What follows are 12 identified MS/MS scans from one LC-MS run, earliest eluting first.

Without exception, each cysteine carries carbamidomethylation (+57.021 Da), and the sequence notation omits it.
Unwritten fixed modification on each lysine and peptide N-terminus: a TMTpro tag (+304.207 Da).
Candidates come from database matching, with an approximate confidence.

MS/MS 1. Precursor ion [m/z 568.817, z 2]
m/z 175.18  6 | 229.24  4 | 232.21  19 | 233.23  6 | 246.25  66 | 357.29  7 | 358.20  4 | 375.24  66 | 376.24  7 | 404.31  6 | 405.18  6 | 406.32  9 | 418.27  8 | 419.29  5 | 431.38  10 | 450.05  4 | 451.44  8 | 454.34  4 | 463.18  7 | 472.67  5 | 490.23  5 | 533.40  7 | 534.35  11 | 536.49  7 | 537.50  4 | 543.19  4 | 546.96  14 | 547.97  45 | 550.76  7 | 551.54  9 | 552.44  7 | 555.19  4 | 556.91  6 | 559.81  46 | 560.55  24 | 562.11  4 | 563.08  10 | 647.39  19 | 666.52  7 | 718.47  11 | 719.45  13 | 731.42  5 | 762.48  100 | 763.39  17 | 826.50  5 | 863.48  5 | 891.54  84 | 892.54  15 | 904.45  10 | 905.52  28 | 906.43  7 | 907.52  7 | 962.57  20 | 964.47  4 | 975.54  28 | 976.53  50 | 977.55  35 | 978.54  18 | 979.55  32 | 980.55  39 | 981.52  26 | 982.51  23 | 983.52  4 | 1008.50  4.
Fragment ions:
175.18 → y_1
246.25 → y_2
375.24 → y_3
490.23 → y_4
731.42 → y_6
406.32 → b_1
534.35 → b_2
647.39 → b_3
762.48 → b_4
891.54 → b_5
962.57 → b_6
229.24 → y_2-NH3
863.48 → a_5
559.81 → parent-H2O(2+)
376.24 → y_3 M+1
763.39 → b_4 M+1
892.54 → b_5 M+1
Suggested sequence: TQLDEAR
Reliability: 99%
Mods: only the fixed ones; Monoisotopic mass: 1135.6158 Da; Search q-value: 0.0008; Species: Rattus norvegicus; Residues the ladder does not order: none

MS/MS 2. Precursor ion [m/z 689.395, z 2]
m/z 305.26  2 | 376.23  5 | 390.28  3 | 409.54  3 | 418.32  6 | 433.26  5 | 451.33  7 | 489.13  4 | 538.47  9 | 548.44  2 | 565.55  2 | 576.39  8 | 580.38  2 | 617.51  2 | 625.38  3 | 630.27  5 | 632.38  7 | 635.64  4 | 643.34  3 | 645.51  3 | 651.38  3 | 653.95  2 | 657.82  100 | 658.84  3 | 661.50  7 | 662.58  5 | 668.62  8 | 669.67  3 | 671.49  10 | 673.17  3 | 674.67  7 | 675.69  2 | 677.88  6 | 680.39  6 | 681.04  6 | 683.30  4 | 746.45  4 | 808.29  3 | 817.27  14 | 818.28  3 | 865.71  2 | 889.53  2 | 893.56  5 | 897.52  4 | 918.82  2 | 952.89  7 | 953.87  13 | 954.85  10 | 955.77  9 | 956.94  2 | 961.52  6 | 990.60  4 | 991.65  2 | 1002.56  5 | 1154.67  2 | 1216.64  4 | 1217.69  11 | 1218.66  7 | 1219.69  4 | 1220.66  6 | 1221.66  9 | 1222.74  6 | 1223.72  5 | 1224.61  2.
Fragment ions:
632.38 → y_6
889.53 → y_8
1002.56 → y_9
376.23 → b_1
617.51 → b_3
746.45 → b_4
893.56 → b_5
990.60 → b_6
991.65 → b_6 M+1
Suggested sequence: ALQEFPAAAR
Reliability: 90%
Mods: only the fixed ones; Monoisotopic mass: 1376.7737 Da; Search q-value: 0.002; Species: Rattus norvegicus; Residues the ladder does not order: A7-R10

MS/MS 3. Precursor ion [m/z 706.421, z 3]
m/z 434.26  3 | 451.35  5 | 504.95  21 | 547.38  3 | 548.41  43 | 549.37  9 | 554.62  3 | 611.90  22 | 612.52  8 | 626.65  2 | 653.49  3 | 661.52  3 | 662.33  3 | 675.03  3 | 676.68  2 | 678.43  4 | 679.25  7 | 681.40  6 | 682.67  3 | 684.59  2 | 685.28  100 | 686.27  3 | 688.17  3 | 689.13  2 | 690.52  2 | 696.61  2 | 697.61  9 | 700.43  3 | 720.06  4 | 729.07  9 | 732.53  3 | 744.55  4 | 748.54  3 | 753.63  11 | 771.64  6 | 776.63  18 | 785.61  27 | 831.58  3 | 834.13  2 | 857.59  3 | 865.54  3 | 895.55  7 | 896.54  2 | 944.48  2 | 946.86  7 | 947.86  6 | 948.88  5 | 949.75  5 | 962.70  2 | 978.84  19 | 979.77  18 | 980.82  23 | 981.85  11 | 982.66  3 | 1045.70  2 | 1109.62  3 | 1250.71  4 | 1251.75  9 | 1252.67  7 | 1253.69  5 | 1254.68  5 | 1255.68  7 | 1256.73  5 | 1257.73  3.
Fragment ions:
451.35 → y_1
548.41 → y_2
661.52 → y_3
748.54 → y_4
895.55 → y_5
1109.62 → y_7
857.59 → y_10(2+)
504.95 → b_4(2+)
611.90 → b_6(2+)
685.28 → b_7(2+)
729.07 → b_8(2+)
785.61 → b_9(2+)
834.13 → b_10(2+)
776.63 → b_9-H2O(2+)
865.54 → a_3
549.37 → y_2 M+1
896.54 → y_5 M+1
Suggested sequence: VKGDVDM[Oxidation]SLPK
Reliability: 95%
Mods: oxidation on M7; Monoisotopic mass: 2116.2384 Da; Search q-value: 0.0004; Residues the ladder does not order: K2-D4, V5-D6

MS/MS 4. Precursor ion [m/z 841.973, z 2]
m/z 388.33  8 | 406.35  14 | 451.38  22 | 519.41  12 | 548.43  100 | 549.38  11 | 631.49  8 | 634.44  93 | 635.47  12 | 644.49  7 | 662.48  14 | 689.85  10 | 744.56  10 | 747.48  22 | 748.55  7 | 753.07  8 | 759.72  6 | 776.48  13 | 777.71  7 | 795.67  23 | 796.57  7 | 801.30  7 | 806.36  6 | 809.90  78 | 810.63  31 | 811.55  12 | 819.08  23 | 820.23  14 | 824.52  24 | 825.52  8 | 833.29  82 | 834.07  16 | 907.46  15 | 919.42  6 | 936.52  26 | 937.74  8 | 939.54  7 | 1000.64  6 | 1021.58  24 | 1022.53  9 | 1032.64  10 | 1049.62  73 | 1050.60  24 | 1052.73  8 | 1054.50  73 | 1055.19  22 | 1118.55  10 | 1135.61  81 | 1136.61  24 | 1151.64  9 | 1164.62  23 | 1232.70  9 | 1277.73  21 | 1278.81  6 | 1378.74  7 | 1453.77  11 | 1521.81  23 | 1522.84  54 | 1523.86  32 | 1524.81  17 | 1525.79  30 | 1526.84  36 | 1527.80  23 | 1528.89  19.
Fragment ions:
451.38 → y_1
548.43 → y_2
662.48 → y_3
776.48 → y_4
936.52 → y_5
1049.62 → y_6
1164.62 → y_7
1277.73 → y_8
406.35 → b_1
519.41 → b_2
634.44 → b_3
747.48 → b_4
907.46 → b_5
1021.58 → b_6
1135.61 → b_7
1232.70 → b_8
644.49 → y_3-H2O
919.42 → y_5-NH3
1032.64 → y_6-NH3
1118.55 → b_7-NH3
833.29 → parent-H2O(2+)
549.38 → y_2 M+1
635.47 → b_3 M+1
748.55 → b_4 M+1
1022.53 → b_6 M+1
1050.60 → y_6 M+1
1136.61 → b_7 M+1
1278.81 → y_8 M+1
Suggested sequence: TIDLCNNPK
Reliability: 99%
Mods: only the fixed ones; Monoisotopic mass: 1681.9318 Da; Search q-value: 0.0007; Residues the ladder does not order: none

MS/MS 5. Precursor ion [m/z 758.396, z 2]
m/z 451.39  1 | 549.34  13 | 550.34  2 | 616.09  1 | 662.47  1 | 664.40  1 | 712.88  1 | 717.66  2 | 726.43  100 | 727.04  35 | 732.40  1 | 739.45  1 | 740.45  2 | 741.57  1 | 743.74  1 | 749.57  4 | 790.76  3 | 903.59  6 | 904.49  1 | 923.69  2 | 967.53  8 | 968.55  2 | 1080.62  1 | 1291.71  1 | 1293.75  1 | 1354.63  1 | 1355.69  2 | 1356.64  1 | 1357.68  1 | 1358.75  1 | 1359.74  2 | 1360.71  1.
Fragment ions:
549.34 → y_4
967.53 → b_6
749.57 → parent-H2O(2+)
550.34 → y_4 M+1
968.55 → b_6 M+1
Suggested sequence: SSM[Oxidation]ILDICTR
Reliability: 90%
Mods: oxidation on M3; Monoisotopic mass: 1514.7757 Da; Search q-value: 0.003; Species: Rattus norvegicus; Residues the ladder does not order: S1-D6, I7-R10

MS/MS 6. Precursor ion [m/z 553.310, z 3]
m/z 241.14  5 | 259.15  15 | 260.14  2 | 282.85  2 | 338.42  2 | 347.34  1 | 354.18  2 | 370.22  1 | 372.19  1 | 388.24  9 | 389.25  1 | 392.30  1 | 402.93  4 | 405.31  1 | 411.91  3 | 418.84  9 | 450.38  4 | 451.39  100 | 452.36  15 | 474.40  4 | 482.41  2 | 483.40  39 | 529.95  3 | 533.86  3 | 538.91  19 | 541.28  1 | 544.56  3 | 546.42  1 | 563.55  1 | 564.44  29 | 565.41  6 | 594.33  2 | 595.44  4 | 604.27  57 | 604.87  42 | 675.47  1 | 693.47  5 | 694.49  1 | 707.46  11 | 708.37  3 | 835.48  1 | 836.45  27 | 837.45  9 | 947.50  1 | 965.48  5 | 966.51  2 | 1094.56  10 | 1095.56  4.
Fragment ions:
451.39 → y_1
564.44 → y_2
282.85 → y_2(2+)
693.47 → y_3
411.91 → y_4(2+)
392.30 → b_1
594.33 → b_3
707.46 → b_4
836.45 → b_5
418.84 → b_5(2+)
965.48 → b_6
483.40 → b_6(2+)
1094.56 → b_7
604.27 → b_8(2+)
402.93 → y_4-H2O(2+)
474.40 → b_6-H2O(2+)
538.91 → b_7-H2O(2+)
595.44 → b_8-H2O(2+)
452.36 → y_1 M+1
565.41 → y_2 M+1
694.49 → y_3 M+1
708.37 → b_4 M+1
837.45 → b_5 M+1
966.51 → b_6 M+1
1095.56 → b_7 M+1
Suggested sequence: SSDLEEELK
Reliability: 99%
Mods: only the fixed ones; Monoisotopic mass: 1656.9067 Da; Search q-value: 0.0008; Species: Rattus norvegicus; Residues the ladder does not order: S2-D3

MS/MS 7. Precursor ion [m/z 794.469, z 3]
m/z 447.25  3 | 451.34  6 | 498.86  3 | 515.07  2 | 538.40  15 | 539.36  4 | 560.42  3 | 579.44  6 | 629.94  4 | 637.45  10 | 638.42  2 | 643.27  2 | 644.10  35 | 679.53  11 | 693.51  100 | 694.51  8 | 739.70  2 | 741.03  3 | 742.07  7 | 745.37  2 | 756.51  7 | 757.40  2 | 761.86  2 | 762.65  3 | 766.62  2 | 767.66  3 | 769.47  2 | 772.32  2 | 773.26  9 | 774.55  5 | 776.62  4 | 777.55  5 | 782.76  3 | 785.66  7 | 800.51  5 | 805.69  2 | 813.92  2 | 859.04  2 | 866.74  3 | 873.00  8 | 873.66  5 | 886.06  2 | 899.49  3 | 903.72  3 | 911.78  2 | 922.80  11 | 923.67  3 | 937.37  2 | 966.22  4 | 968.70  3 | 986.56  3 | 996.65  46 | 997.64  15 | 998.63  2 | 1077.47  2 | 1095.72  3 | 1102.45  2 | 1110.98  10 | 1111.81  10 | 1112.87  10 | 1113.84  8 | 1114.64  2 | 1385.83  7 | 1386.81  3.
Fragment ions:
451.34 → y_1
538.40 → y_2
637.45 → y_3
800.51 → y_4
899.49 → y_5
996.65 → y_6
498.86 → y_6(2+)
1095.72 → y_7
579.44 → b_4(2+)
644.10 → b_5(2+)
1385.83 → b_6
693.51 → b_6(2+)
873.00 → b_9(2+)
922.80 → b_10(2+)
966.22 → b_11(2+)
638.42 → y_3 M+1
997.64 → y_6 M+1
1386.81 → b_6 M+1
Suggested sequence: KYQEEVPVYVSK
Reliability: 99%
Mods: only the fixed ones; Monoisotopic mass: 2380.3824 Da; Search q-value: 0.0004; Species: Rattus norvegicus; Residues the ladder does not order: K1-E4

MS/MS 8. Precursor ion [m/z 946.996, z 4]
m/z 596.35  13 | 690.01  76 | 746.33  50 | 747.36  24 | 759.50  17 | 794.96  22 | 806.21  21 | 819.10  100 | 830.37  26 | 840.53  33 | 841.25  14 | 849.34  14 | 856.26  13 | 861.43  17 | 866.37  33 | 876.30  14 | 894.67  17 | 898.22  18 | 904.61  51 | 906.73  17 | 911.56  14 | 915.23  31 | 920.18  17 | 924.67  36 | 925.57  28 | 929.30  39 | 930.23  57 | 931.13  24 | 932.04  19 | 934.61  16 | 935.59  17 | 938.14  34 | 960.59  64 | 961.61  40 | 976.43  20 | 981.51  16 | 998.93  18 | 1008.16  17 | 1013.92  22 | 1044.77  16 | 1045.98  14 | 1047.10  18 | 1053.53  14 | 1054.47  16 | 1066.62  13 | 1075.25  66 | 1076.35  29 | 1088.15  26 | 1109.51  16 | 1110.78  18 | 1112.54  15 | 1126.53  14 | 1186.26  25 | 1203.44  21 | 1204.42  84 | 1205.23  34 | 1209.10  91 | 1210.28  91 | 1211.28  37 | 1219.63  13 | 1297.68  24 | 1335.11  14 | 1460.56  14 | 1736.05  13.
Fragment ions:
746.33 → y_6
960.59 → y_8
1204.42 → y_10
819.10 → y_11(2+)
876.30 → y_12(2+)
1053.53 → y_15(2+)
1110.78 → y_16(2+)
1460.56 → y_23(2+)
866.37 → b_2
690.01 → b_7(2+)
840.53 → b_10(2+)
904.61 → b_11(2+)
976.43 → b_18(3+)
1013.92 → b_19(3+)
849.34 → b_2-NH3
935.59 → a_3 or y_22-H2O(3+)
1075.25 → b_14(2+) or y_9
747.36 → y_6 M+1
961.61 → y_8 M+1
1205.23 → y_10 M+1
Suggested sequence: KEPTQADGEDQILDKEDTLPEEESR
Reliability: 99%
Mods: only the fixed ones; Monoisotopic mass: 3783.9472 Da; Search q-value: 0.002; Species: Rattus norvegicus; Residues the ladder does not order: K1-E2, P3-D7, G8-E9, E16-D17, P20-R25

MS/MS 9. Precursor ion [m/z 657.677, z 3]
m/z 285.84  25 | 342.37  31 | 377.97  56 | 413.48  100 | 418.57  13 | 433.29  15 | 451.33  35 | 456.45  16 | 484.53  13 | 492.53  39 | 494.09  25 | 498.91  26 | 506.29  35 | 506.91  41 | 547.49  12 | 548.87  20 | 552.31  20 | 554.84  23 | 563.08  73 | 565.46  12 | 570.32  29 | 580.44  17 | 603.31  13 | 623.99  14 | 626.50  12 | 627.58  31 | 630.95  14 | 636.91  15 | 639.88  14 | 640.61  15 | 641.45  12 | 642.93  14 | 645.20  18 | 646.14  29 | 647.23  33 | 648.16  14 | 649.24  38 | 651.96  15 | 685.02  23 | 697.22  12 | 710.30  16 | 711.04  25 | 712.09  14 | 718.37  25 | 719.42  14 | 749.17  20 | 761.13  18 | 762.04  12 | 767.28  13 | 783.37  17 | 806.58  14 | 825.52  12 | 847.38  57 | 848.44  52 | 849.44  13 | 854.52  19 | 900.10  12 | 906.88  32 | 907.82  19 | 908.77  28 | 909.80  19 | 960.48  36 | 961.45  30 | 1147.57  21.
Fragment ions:
603.31 → y_4
718.37 → y_5
847.38 → y_6
960.48 → y_7
645.20 → y_10(2+)
433.29 → b_1
570.32 → b_2
285.84 → b_2(2+)
342.37 → b_3(2+)
377.97 → b_4(2+)
825.52 → b_5
413.48 → b_5(2+)
506.29 → b_6(2+)
563.08 → b_7(2+)
627.58 → b_8(2+)
685.02 → b_9(2+)
749.17 → b_10(2+)
552.31 → b_2-H2O
651.96 → parent-H2O(3+)
719.42 → y_5 M+1
Suggested sequence: QHLAAWIEDQNWR
Reliability: 99%
Mods: only the fixed ones; Monoisotopic mass: 1970.0083 Da; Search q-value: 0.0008; Species: Rattus norvegicus; Residues the ladder does not order: N11-R13

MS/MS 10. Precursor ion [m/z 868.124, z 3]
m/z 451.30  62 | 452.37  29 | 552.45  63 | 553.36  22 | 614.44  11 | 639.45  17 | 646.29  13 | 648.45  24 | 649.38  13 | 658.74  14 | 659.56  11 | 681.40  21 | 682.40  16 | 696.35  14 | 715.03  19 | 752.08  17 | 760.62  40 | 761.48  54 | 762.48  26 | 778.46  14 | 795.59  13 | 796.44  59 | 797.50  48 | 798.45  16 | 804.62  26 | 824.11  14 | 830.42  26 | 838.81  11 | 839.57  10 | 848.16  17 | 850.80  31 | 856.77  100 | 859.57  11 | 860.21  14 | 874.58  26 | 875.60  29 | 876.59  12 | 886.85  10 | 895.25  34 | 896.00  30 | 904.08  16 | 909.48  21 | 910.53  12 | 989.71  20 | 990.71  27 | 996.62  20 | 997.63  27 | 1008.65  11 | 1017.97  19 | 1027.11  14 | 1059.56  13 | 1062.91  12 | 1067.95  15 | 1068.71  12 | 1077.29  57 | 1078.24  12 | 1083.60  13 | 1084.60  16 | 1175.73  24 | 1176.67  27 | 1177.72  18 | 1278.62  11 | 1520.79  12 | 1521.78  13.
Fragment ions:
451.30 → y_1
552.45 → y_2
681.40 → y_3
796.44 → y_4
909.48 → y_5
996.62 → y_6
1083.60 → y_7
648.45 → b_3
761.48 → b_4
874.58 → b_5
989.71 → b_6
1175.73 → b_8
696.35 → b_11(2+)
760.62 → b_12(2+)
904.08 → b_15(2+)
778.46 → y_4-H2O
895.25 → b_15-H2O(2+)
553.36 → y_2 M+1
649.38 → b_3 M+1
762.48 → b_4 M+1
910.53 → y_5 M+1
Suggested sequence: TEILLDGETGGESSLDETK
Reliability: 99%
Mods: only the fixed ones; Monoisotopic mass: 2601.3518 Da; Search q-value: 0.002; Residues the ladder does not order: T1-I3, G7-E8, T9-G11

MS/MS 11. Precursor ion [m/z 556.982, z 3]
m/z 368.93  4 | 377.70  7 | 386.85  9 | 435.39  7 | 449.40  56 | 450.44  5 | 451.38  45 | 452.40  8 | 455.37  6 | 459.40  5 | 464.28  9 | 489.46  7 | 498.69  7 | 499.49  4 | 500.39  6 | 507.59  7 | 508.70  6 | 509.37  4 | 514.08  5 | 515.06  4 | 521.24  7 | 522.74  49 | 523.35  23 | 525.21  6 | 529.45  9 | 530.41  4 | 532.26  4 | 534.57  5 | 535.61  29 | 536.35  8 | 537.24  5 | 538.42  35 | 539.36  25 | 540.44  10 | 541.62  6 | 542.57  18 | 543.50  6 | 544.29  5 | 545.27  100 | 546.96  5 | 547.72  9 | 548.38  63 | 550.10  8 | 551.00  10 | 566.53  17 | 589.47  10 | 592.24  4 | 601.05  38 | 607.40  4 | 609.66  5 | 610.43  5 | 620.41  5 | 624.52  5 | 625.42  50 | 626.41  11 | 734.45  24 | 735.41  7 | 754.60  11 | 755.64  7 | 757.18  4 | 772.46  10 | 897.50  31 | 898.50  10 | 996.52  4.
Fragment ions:
451.38 → y_1
538.42 → y_2
625.42 → y_3
772.46 → y_4
386.85 → y_4(2+)
489.46 → b_2
620.41 → b_3
734.45 → b_4
897.50 → b_5
449.40 → b_5(2+)
522.74 → b_6(2+)
566.53 → b_7(2+)
607.40 → y_3-H2O
601.05 → b_8-H2O(2+)
551.00 → parent-H2O(3+)
452.40 → y_1 M+1
626.41 → y_3 M+1
735.41 → b_4 M+1
898.50 → b_5 M+1
Suggested sequence: AIMNYFSSK
Reliability: 99%
Mods: only the fixed ones; Monoisotopic mass: 1667.9202 Da; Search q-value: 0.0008; Species: Rattus norvegicus; Residues the ladder does not order: A1-I2

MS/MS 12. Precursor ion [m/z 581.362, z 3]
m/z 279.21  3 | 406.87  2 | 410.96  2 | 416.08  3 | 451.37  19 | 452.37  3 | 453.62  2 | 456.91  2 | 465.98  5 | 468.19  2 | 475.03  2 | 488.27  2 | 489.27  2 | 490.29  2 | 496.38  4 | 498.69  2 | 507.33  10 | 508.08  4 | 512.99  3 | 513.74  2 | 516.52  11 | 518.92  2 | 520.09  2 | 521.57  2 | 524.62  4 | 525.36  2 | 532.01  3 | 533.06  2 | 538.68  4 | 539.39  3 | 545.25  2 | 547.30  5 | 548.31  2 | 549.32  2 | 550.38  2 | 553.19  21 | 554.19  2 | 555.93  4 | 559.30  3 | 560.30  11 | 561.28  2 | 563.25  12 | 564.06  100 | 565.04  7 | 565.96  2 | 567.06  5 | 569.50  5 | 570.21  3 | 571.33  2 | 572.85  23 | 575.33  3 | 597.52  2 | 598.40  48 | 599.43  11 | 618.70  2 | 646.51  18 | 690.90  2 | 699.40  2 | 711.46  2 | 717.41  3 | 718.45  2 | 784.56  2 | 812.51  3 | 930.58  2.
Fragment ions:
451.37 → y_1
598.40 → y_2
711.46 → y_3
812.51 → y_4
512.99 → y_6(2+)
465.98 → b_6(2+)
516.52 → b_7(2+)
572.85 → b_8(2+)
646.51 → b_9(2+)
553.19 → y_7-NH3(2+)
507.33 → b_7-H2O(2+)
564.06 → b_8-H2O(2+)
452.37 → y_1 M+1
599.43 → y_2 M+1
Suggested sequence: SQTPLVTLFK
Reliability: 99%
Mods: only the fixed ones; Monoisotopic mass: 1741.0635 Da; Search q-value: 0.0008; Species: Rattus norvegicus; Residues the ladder does not order: S1-P4, L5-V6

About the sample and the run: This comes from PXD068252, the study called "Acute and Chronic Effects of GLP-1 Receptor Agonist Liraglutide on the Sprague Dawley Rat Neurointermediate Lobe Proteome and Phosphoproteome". The sample analysed here came from Rattus norvegicus. Digestion protease: trypsin. Mass spectrometer: Orbitrap Fusion Lumos. Fragmentation method: CID. Expect fragment mass errors of up to 0.5 m/z.